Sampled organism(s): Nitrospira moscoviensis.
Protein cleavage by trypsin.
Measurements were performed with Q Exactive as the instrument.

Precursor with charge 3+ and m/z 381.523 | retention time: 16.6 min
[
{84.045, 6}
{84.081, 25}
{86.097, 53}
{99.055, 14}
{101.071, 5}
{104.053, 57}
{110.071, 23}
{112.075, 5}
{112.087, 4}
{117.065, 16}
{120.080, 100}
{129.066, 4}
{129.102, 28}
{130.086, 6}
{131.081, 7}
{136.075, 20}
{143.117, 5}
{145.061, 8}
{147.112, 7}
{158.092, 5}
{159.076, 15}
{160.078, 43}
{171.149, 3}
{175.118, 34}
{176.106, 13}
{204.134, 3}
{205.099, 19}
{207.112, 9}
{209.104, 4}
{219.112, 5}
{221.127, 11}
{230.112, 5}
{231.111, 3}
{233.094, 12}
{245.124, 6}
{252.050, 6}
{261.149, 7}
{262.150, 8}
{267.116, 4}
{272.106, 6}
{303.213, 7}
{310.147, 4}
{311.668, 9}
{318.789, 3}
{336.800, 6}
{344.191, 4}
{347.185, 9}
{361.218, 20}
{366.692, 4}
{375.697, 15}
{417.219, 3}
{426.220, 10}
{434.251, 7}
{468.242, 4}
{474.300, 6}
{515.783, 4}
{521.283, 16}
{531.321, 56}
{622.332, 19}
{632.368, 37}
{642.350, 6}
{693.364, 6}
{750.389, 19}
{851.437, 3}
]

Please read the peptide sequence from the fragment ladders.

Precursor (3+) at m/z 381.523: neutral mass 1141.547 Da.

We read the y series from the C-terminus, starting from water plus a proton (19.018):
y1 175.118: +156.100 = R
y2 303.213: +128.095 = K
y3 434.251: +131.038 = M
y4 521.283: +87.032 = S
y5 622.332: +101.049 = T
y6 693.364: +71.032 = A
y7 750.389: +57.025 = G
y8 851.437: +101.048 = T
What remains between the final y ion and the whole peptide (MH+)? 291.12 = a mass that would fit Q + Y

That gives <291.12>TGATSMKR; these steps do not settle the rest.

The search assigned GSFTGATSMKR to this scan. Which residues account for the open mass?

GSF weighs 291.122, for the gap of 291.12.
Calculated mass 1141.555 Da; observed 1141.547 Da.

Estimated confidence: 0.99
Assignments: 120.080 imm(F), 104.053 imm(M), 175.118 y1, 84.081 imm(K-NH3), 622.332 y5, 750.389 y7, 117.065 a2, 521.283 y4, 375.697 y7²⁺, 426.220 y8²⁺, 311.668 y5²⁺, 347.185 y6²⁺, 145.061 b2, 434.251 y3, 303.213 y2, 261.149 y4²⁺, 693.364 y6, 158.092 y1-NH3, 230.112 int TGA, 112.087 imm(R-NH3), 366.692 y7-H2O²⁺, 851.437 y8, 417.219 y8-H2O²⁺